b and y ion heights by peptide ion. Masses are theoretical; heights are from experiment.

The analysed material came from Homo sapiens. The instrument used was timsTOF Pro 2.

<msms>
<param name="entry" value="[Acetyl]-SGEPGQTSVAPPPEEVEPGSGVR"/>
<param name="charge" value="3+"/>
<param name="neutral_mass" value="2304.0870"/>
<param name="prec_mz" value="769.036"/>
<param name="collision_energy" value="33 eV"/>
<ions>
<peak mz="316.114" rel_int="75" ann="b3"/>
<peak mz="475.262" rel_int="52" ann="y5"/>
<peak mz="572.315" rel_int="98" ann="y6"/>
<peak mz="578.286" rel_int="96" ann="y11++"/>
<peak mz="598.247" rel_int="34" ann="b6"/>
<peak mz="626.812" rel_int="100" ann="y12++"/>
<peak mz="675.338" rel_int="82" ann="y13++"/>
<peak mz="699.294" rel_int="72" ann="b7"/>
<peak mz="701.358" rel_int="93" ann="y7"/>
<peak mz="710.857" rel_int="76" ann="y14++"/>
<peak mz="786.326" rel_int="38" ann="b8"/>
<peak mz="800.426" rel_int="64" ann="y8"/>
<peak mz="854.431" rel_int="93" ann="y17++"/>
<peak mz="885.395" rel_int="38" ann="b9"/>
<peak mz="929.469" rel_int="54" ann="y9"/>
<peak mz="956.432" rel_int="74" ann="b10"/>
<peak mz="995.497" rel_int="79" ann="y20++"/>
<peak mz="1053.485" rel_int="80" ann="b11"/>
<peak mz="1058.511" rel_int="40" ann="y10"/>
<peak mz="1155.564" rel_int="54" ann="y11"/>
<peak mz="1252.617" rel_int="48" ann="y12"/>
<peak mz="1349.670" rel_int="99" ann="y13"/>
</ions>
</msms>

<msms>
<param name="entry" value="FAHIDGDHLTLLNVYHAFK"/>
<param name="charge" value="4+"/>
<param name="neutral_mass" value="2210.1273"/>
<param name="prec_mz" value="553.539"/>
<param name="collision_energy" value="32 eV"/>
<ions>
<peak mz="294.181" rel_int="38" ann="y2"/>
<peak mz="356.172" rel_int="100" ann="b3"/>
<peak mz="365.218" rel_int="27" ann="y3"/>
<peak mz="382.708" rel_int="45" ann="y6++"/>
<peak mz="447.199" rel_int="85" ann="b8++"/>
<peak mz="469.256" rel_int="8" ann="b4"/>
<peak mz="496.272" rel_int="31" ann="y8++"/>
<peak mz="502.277" rel_int="56" ann="y4"/>
<peak mz="503.741" rel_int="27" ann="b9++"/>
<peak mz="554.265" rel_int="35" ann="b10++"/>
<peak mz="584.283" rel_int="27" ann="b5"/>
<peak mz="610.807" rel_int="46" ann="b11++"/>
<peak mz="641.304" rel_int="28" ann="b6"/>
<peak mz="659.880" rel_int="38" ann="y11++"/>
<peak mz="665.341" rel_int="36" ann="y5"/>
<peak mz="667.349" rel_int="51" ann="b12++"/>
<peak mz="724.370" rel_int="31" ann="b13++"/>
<peak mz="756.331" rel_int="23" ann="b7"/>
<peak mz="764.409" rel_int="10" ann="y6"/>
<peak mz="773.904" rel_int="41" ann="b14++"/>
<peak mz="814.433" rel_int="35" ann="y14++"/>
<peak mz="871.947" rel_int="36" ann="y15++"/>
<peak mz="878.452" rel_int="16" ann="y7"/>
<peak mz="893.390" rel_int="25" ann="b8"/>
<peak mz="928.489" rel_int="7" ann="y16++"/>
<peak mz="959.484" rel_int="10" ann="b17++"/>
<peak mz="991.536" rel_int="50" ann="y8"/>
<peak mz="1006.474" rel_int="18" ann="b9"/>
<peak mz="1104.620" rel_int="14" ann="y9"/>
<peak mz="1107.522" rel_int="12" ann="b10"/>
<peak mz="1205.668" rel_int="3" ann="y10"/>
<peak mz="1220.606" rel_int="8" ann="b11"/>
<peak mz="1318.752" rel_int="12" ann="y11"/>
</ions>
</msms>

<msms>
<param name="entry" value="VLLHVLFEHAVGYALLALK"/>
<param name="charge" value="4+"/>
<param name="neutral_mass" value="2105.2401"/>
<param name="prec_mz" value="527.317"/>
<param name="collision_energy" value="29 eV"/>
<ions>
<peak mz="326.244" rel_int="42" ann="b3"/>
<peak mz="331.234" rel_int="43" ann="y3"/>
<peak mz="444.318" rel_int="63" ann="y4"/>
<peak mz="463.303" rel_int="47" ann="b4"/>
<peak mz="476.287" rel_int="55" ann="b8++"/>
<peak mz="544.816" rel_int="76" ann="b9++"/>
<peak mz="557.402" rel_int="5" ann="y5"/>
<peak mz="562.371" rel_int="96" ann="b5"/>
<peak mz="578.348" rel_int="48" ann="y11++"/>
<peak mz="580.335" rel_int="57" ann="b10++"/>
<peak mz="628.439" rel_int="28" ann="y6"/>
<peak mz="629.869" rel_int="55" ann="b11++"/>
<peak mz="658.380" rel_int="66" ann="b12++"/>
<peak mz="675.455" rel_int="46" ann="b6"/>
<peak mz="739.911" rel_int="70" ann="b13++"/>
<peak mz="775.430" rel_int="100" ann="b14++"/>
<peak mz="791.503" rel_int="33" ann="y7"/>
<peak mz="822.480" rel_int="56" ann="y15++"/>
<peak mz="822.524" rel_int="42" ann="b7"/>
<peak mz="848.524" rel_int="79" ann="y8"/>
<peak mz="947.592" rel_int="23" ann="y9"/>
<peak mz="951.566" rel_int="37" ann="b8"/>
<peak mz="1018.630" rel_int="25" ann="y10"/>
<peak mz="1088.625" rel_int="19" ann="b9"/>
<peak mz="1159.662" rel_int="39" ann="b10"/>
</ions>
</msms>

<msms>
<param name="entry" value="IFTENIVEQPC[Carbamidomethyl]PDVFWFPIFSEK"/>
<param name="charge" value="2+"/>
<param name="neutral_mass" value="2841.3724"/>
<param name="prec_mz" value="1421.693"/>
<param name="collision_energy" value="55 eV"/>
<ions>
<peak mz="363.187" rel_int="34" ann="y3"/>
<peak mz="510.256" rel_int="48" ann="y4"/>
<peak mz="605.293" rel_int="48" ann="b5"/>
<peak mz="718.377" rel_int="44" ann="b6"/>
<peak mz="720.393" rel_int="100" ann="y6"/>
<peak mz="817.445" rel_int="58" ann="b7"/>
<peak mz="867.461" rel_int="39" ann="y7"/>
<peak mz="946.488" rel_int="48" ann="b8"/>
<peak mz="1053.540" rel_int="34" ann="y8"/>
<peak mz="1074.547" rel_int="74" ann="b9"/>
<peak mz="1200.609" rel_int="38" ann="y9"/>
<peak mz="1331.630" rel_int="56" ann="b11"/>
<peak mz="1414.704" rel_int="63" ann="y11"/>
</ions>
</msms>

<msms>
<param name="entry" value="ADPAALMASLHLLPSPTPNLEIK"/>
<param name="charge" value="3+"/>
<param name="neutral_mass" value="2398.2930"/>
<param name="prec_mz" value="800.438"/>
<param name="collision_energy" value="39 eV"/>
<ions>
<peak mz="260.197" rel_int="23" ann="y2"/>
<peak mz="284.124" rel_int="31" ann="b3"/>
<peak mz="355.161" rel_int="45" ann="b4"/>
<peak mz="389.239" rel_int="26" ann="y3"/>
<peak mz="426.198" rel_int="22" ann="b5"/>
<peak mz="456.263" rel_int="28" ann="y8++"/>
<peak mz="499.779" rel_int="19" ann="y9++"/>
<peak mz="502.324" rel_int="19" ann="y4"/>
<peak mz="539.282" rel_int="73" ann="b6"/>
<peak mz="539.771" rel_int="20" ann="b11++"/>
<peak mz="548.306" rel_int="72" ann="y10++"/>
<peak mz="596.313" rel_int="20" ann="b12++"/>
<peak mz="604.848" rel_int="37" ann="y11++"/>
<peak mz="652.855" rel_int="25" ann="b13++"/>
<peak mz="661.390" rel_int="14" ann="y12++"/>
<peak mz="670.323" rel_int="33" ann="b7"/>
<peak mz="701.382" rel_int="24" ann="b14++"/>
<peak mz="713.419" rel_int="39" ann="y6"/>
<peak mz="729.919" rel_int="26" ann="y13++"/>
<peak mz="741.360" rel_int="24" ann="b8"/>
<peak mz="786.461" rel_int="21" ann="y14++"/>
<peak mz="793.424" rel_int="38" ann="b16++"/>
<peak mz="814.467" rel_int="22" ann="y7"/>
<peak mz="828.392" rel_int="10" ann="b9"/>
<peak mz="829.977" rel_int="10" ann="y15++"/>
<peak mz="865.496" rel_int="28" ann="y16++"/>
<peak mz="892.474" rel_int="14" ann="b18++"/>
<peak mz="911.520" rel_int="34" ann="y8"/>
<peak mz="931.016" rel_int="33" ann="y17++"/>
<peak mz="941.476" rel_int="29" ann="b10"/>
<peak mz="949.496" rel_int="9" ann="b19++"/>
<peak mz="987.558" rel_int="53" ann="y18++"/>
<peak mz="998.552" rel_int="12" ann="y9"/>
<peak mz="1023.077" rel_int="34" ann="y19++"/>
<peak mz="1058.595" rel_int="31" ann="y20++"/>
<peak mz="1070.559" rel_int="12" ann="b21++"/>
<peak mz="1078.535" rel_int="11" ann="b11"/>
<peak mz="1095.604" rel_int="100" ann="y10"/>
<peak mz="1107.122" rel_int="19" ann="y21++"/>
<peak mz="1164.635" rel_int="18" ann="y22++"/>
<peak mz="1191.619" rel_int="10" ann="b12"/>
<peak mz="1208.688" rel_int="23" ann="y11"/>
<peak mz="1304.703" rel_int="16" ann="b13"/>
<peak mz="1321.773" rel_int="4" ann="y12"/>
<peak mz="1458.832" rel_int="2" ann="y13"/>
<peak mz="1686.888" rel_int="2" ann="b17"/>
</ions>
</msms>

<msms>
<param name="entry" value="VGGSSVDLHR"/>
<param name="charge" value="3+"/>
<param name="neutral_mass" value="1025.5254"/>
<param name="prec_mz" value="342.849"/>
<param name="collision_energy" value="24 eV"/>
<ions>
<peak mz="312.178" rel_int="100" ann="y2"/>
<peak mz="363.698" rel_int="48" ann="y6++"/>
<peak mz="407.214" rel_int="75" ann="y7++"/>
<peak mz="425.262" rel_int="36" ann="y3"/>
<peak mz="426.714" rel_int="44" ann="b9++"/>
<peak mz="540.289" rel_int="50" ann="y4"/>
<peak mz="639.357" rel_int="56" ann="y5"/>
<peak mz="726.389" rel_int="26" ann="y6"/>
<peak mz="813.421" rel_int="37" ann="y7"/>
<peak mz="870.443" rel_int="32" ann="y8"/>
</ions>
</msms>

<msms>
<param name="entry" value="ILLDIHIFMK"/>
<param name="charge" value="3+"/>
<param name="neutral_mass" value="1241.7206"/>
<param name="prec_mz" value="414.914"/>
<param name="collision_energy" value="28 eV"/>
<ions>
<peak mz="278.153" rel_int="48" ann="y2"/>
<peak mz="338.186" rel_int="100" ann="y5++"/>
<peak mz="394.728" rel_int="100" ann="y6++"/>
<peak mz="425.222" rel_int="46" ann="y3"/>
<peak mz="483.295" rel_int="38" ann="b8++"/>
<peak mz="538.306" rel_int="60" ann="y4"/>
<peak mz="565.326" rel_int="89" ann="y9++"/>
<peak mz="675.365" rel_int="54" ann="y5"/>
<peak mz="705.429" rel_int="47" ann="b6"/>
<peak mz="788.449" rel_int="53" ann="y6"/>
<peak mz="903.476" rel_int="62" ann="y7"/>
</ions>
</msms>